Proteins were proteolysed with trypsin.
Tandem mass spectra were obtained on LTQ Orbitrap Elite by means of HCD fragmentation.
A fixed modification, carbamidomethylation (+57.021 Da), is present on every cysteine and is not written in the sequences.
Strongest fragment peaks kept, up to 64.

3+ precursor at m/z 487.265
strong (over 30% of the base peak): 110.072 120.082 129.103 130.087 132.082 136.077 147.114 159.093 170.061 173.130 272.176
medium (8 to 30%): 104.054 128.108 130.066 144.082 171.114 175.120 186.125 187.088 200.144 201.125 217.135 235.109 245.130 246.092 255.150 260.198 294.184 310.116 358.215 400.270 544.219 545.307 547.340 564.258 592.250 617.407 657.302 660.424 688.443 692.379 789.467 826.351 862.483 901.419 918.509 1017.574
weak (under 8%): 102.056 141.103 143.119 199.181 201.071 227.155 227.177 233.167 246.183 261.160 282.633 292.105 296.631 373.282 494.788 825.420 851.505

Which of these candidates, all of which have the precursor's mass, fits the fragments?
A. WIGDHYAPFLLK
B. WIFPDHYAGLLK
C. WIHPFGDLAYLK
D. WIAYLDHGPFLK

Choice A, WIGDHYAPFLLK. Matched b and y ions: 7 for A, 3 for B, 2 for C and 2 for D.

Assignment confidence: 99%
Marked peaks:
110.07,immonium H
120.08,immonium F
129.10,y1-H2O
130.09,y1-NH3
136.08,immonium Y
147.11,y1
159.09,immonium W
260.20,y2
272.18,a2
310.12,internal GDH
358.22,internal PFL
373.28,y3
494.79,y8 2+
617.41,y5
688.44,y6
851.51,y7